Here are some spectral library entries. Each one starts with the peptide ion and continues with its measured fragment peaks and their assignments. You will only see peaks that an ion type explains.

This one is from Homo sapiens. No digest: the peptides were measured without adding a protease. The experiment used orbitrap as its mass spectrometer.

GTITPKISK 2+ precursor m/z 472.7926
70.0660 [13] [imm. P],
74.0609 [5] [imm. T],
84.0815 [27] [imm. K-NH3],
86.0972 [100] [imm. L/I],
129.1026 [58] [y1-H2O+],
130.0867 [15] [y1-NH3+],
147.1131 [27] [y1+],
159.0766 [22] [b2+],
173.1292 [28] [int. IS-CO],
187.1446 [15] [int. TI-CO],
201.1240 [11] [int. IS],
215.1395 [19] [int. TI],
226.1554 [17] [int. PK],
234.1454 [11] [y2+],
244.1666 [8] [a3+],
254.1503 [31] [b3-H2O+],
339.2394 [5] [int. PKI],
347.2297 [5] [y3+],
373.2085 [12] [b4+],
393.7578 [4] [y7++],
440.2875 [6] [int. ITPK],
444.2802 [5] [y8++],
475.3261 [4] [y4+],
554.3686 [4] [y5-H2O+],
572.3773 [78] [y5+],
655.4160 [6] [y6-H2O+],
673.4240 [58] [y6+],
711.4366 [5] [b7+],
768.4971 [8] [y7-H2O+],
786.5147 [12] [y7+]
Match confidence: 0.99

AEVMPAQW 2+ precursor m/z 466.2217
70.0660 [97] [imm. P],
72.0817 [41] [imm. V],
84.0452 [11] [imm. E-H2O],
101.0715 [46] [imm. Q],
104.0535 [22] [imm. M],
141.1025 [10] [int. PA-CO],
159.0920 [34] [imm. W],
169.0975 [22] [int. PA],
173.0925 [42] [a2+],
200.1035 [6] [int. AQ],
201.0874 [94] [b2+],
205.0975 [75] [y1+],
272.1605 [6] [a3+],
297.1561 [90] [int. PAQ],
300.1560 [100] [b3+],
315.1465 [31] [y2-H2O+],
316.1294 [50] [y2-NH3+],
333.1568 [5] [y2+],
431.1964 [9] [b4+],
484.2221 [5] [y4-NH3+],
501.2466 [39] [y4+],
528.2482 [7] [b5+]
Match confidence: 0.99

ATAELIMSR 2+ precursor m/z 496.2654
84.0452 [7] [imm. E-H2O],
86.0972 [29] [imm. L/I],
102.0557 [26] [imm. E],
104.0535 [100] [imm. M],
145.0976 [44] [a2+],
155.0819 [28] [b2-H2O+],
173.0926 [46] [b2+],
175.1192 [8] [y1+],
226.1191 [29] [b3-H2O+],
262.1514 [9] [y2+],
314.1718 [8] [int. AEL],
373.1718 [8] [b4+],
393.1921 [43] [y3+],
468.2465 [11] [b5-H2O+],
506.2767 [76] [y4+],
619.3605 [82] [y5+],
748.4043 [58] [y6+],
819.4414 [97] [y7+]
Match confidence: 0.99

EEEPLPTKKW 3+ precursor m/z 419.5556
102.0555 [31] [a1+],
159.0921 [11] [imm. W],
205.0977 [5] [y1+],
231.0976 [7] [a2+],
241.0822 [27] [b2-H2O+],
327.2026 [8] [int. PTK],
333.1926 [5] [y2+],
386.7401 [5] [y6++],
562.3323 [4] [y4+],
659.3892 [100] [y5+],
869.5258 [13] [y7+]
Match confidence: 0.99